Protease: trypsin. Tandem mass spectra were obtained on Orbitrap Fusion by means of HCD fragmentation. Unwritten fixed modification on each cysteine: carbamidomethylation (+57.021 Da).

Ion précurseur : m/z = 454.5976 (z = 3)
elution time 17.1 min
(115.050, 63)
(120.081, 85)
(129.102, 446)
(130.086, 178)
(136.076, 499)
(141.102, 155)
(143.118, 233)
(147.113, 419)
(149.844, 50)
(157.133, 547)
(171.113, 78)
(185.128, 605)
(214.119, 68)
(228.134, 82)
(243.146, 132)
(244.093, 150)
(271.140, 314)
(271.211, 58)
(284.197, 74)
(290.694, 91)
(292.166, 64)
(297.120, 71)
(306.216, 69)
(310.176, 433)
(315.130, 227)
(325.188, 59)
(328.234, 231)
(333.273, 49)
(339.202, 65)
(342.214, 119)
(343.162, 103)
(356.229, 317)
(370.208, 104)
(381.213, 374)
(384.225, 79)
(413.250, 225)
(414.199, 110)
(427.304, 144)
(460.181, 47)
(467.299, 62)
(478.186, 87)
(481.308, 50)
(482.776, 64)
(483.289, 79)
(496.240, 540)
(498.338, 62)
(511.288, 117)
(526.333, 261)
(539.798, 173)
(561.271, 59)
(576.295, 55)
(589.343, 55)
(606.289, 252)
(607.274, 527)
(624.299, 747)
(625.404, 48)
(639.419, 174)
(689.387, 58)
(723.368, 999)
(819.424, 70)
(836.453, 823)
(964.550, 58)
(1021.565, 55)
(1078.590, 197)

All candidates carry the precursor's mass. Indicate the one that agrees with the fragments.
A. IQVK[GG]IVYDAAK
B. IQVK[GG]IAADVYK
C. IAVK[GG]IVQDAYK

The answer is IAVK[GG]IVQDAYK, option C.

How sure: 99%
Peak assignments: 129.102 [y1-H2O] | 130.086 [y1-NH3] | 136.076 [immonium Y] | 143.118 [int AV-CO] | 147.113 [y1] | 157.133 [a2] | 171.113 [int AV] | 185.128 [b2] | 228.134 [int VQ] | 244.093 [int QD] | 284.197 [b3] | 292.166 [y2-H2O] | 310.176 [y2] | 315.130 [int QDA] | 328.234 [int K[GG]I-CO] | 342.214 [int VK[GG]] | 343.162 [int VQD] | 356.229 [int K[GG]I] | 381.213 [y3] | 413.250 [int AVK[GG]] | 414.199 [int VQDA] | 482.776 [b8-NH3++] | 496.240 [y4] | 498.338 [a4] | 526.333 [b4] | 539.798 [y8++] | 606.289 [y5-H2O] | 607.274 [y5-NH3] | 624.299 [y5] | 639.419 [b5] | 723.368 [y6] | 819.424 [y7-NH3] | 836.453 [y7] | 964.550 [b8-NH3] | 1078.590 [y8]